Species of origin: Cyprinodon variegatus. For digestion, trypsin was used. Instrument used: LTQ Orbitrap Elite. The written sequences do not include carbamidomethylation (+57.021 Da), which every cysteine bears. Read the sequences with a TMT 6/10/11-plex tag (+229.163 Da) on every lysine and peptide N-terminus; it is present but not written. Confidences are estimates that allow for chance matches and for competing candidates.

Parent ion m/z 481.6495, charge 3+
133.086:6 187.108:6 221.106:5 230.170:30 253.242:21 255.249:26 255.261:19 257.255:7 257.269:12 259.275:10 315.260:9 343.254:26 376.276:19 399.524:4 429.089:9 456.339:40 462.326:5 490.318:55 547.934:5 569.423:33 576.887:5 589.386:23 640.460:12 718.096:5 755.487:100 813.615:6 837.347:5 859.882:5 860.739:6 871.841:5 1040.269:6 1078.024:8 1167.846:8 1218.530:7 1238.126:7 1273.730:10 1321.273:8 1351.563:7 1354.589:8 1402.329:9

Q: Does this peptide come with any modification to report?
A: None.

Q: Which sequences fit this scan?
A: ILLADVVNK
Confidence: high

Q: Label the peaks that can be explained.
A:
  755.487 b5
  490.318 y2
  456.339 b2
  569.423 b3
  230.170 intact tag
  343.254 b1
  589.386 y3
  376.276 y1
  640.460 b4
  315.260 a1

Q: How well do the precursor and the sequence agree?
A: We calculate m/z 481.6497, so the error is -0.5 ppm.

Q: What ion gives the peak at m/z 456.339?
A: The peak at m/z 456.339 belongs to b2, i.e. the first 2 residues (IL), charge 1+.

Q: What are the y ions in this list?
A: y1, y2 and y3.